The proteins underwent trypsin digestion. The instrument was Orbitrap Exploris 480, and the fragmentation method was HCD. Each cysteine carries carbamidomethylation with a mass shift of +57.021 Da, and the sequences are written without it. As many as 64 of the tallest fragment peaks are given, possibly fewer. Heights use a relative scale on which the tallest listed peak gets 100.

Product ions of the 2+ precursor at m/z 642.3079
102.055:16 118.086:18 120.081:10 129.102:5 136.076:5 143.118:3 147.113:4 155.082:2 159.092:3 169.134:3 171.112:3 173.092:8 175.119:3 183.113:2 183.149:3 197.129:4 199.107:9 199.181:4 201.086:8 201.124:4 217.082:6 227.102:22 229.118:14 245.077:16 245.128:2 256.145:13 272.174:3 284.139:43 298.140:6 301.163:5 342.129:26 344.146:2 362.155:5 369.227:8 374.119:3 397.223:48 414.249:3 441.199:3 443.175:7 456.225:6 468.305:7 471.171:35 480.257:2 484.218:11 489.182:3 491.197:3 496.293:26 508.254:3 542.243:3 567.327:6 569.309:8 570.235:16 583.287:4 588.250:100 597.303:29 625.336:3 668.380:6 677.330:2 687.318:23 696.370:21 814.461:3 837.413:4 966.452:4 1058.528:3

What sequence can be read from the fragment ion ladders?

In neutral form, the 2+ precursor at m/z 642.3079 has a mass of 1282.601 Da.

y ions in order from the C-terminus, measured from water plus a proton (19.018):
y1 118.086: +99.068 = V
y3 362.155: +244.069 = possibly D + E, or M(+15.99) + P (order not shown)
y4 491.197: +129.042 = E
y5 588.250: +97.053 = P
y6 687.318: +99.068 = V
From the final y ion to the whole peptide (MH+): 596.29 = a gap, not read here

b series, read from the N-terminus, beginning at a proton (1.007):
b2 201.086: +200.079 = possibly A + E (order not shown)
b3 298.140: +97.054 = P
b4 484.218: +186.078 = W
b5 597.303: +113.085 = L/I
b6 696.370: +99.067 = V

Result: [200.079 Da]PWLVPE[244.069 Da]V, incomplete where a mass is shown. L is written for L/I.

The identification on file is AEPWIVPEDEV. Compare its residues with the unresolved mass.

Gap 200.079 -> AE (200.080)
Gap 244.069 -> DE (244.070)
Its calculated mass is 1282.608 Da, and the precursor gives 1282.601.

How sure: almost certain
Peak identities:
- 588.250: y5
- 397.223: int. PWI
- 471.171: int. PEDE
- 597.303: b5
- 342.129: int. PED
- 496.293: int. PWIV
- 687.318: y6
- 696.370: b6
- 118.086: y1
- 102.055: imm E
- 570.235: y5-H2O
- 229.118: y2-H2O
- 484.218: b4
- 173.092: a2
- 201.086: b2
- 569.309: a5
- 298.140: b3
- 456.225: a4
- 668.380: a6
- 362.155: y3
- 441.199: int. VPED
- 159.092: imm W
- 374.119: int. EDE
- 491.197: y4
- 344.146: y3-H2O